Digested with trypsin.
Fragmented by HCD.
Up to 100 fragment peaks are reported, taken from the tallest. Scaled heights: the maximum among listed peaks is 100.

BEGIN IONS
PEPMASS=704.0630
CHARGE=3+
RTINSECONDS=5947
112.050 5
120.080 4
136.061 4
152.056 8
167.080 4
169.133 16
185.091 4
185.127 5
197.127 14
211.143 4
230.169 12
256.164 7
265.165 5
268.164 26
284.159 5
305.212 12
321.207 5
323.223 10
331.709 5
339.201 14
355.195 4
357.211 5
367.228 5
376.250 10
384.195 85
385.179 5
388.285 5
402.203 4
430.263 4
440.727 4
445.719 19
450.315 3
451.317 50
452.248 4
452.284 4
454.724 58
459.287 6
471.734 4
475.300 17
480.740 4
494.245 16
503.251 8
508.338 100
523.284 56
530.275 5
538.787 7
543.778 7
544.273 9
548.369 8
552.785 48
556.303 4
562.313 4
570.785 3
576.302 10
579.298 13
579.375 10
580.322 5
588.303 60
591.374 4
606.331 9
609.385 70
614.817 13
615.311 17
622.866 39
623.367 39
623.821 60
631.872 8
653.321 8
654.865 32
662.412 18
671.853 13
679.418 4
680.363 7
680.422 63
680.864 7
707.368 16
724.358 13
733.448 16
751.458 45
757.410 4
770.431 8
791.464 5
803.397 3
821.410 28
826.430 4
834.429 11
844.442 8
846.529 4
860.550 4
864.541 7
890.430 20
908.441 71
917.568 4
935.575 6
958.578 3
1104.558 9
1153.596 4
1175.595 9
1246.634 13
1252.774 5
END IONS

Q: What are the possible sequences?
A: [+304.2071]-AM[+15.9949]PSNSPVAALAATGK[+304.2071]
ID confidence: secure, 99%

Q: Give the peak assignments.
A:
* 451.317 = y(1)
* 508.338 = y(2)
* 609.385 = y(3)
* 680.422 = y(4)
* 751.458 = y(5)
* 864.541 = y(6)
* 935.575 = y(7)
* 376.250 = b(1)
* 523.284 = b(2)
* 707.368 = b(4)
* 821.410 = b(5)
* 908.441 = b(6)
* 1104.558 = b(8)
* 1175.595 = b(9)
* 1246.634 = b(10)
* 591.374 = y(3)-H2O
* 662.412 = y(4)-H2O
* 331.709 = y(4)-H2O²⁺
* 733.448 = y(5)-H2O
* 367.228 = y(5)-H2O²⁺
* 846.529 = y(6)-H2O
* 917.568 = y(7)-H2O
* 459.287 = y(7)-H2O²⁺
* 757.410 = b(5)-CH4SO
* 803.397 = b(5)-H2O
* 844.442 = b(6)-CH4SO
* 890.430 = b(6)-H2O
* 167.080 = internal PS-H2O
* 169.133 = internal PV-CO
* 185.091 = internal PS
* 185.127 = internal AL
* 197.127 = internal PV
* 256.164 = internal AAL
* 268.164 = internal PVA
* 284.159 = internal SPV
* 339.201 = internal PVAA
* 355.195 = internal SPVA
* 357.211 = internal LAAT
* 452.284 = internal PVAAL
* 305.212 = cleaved tag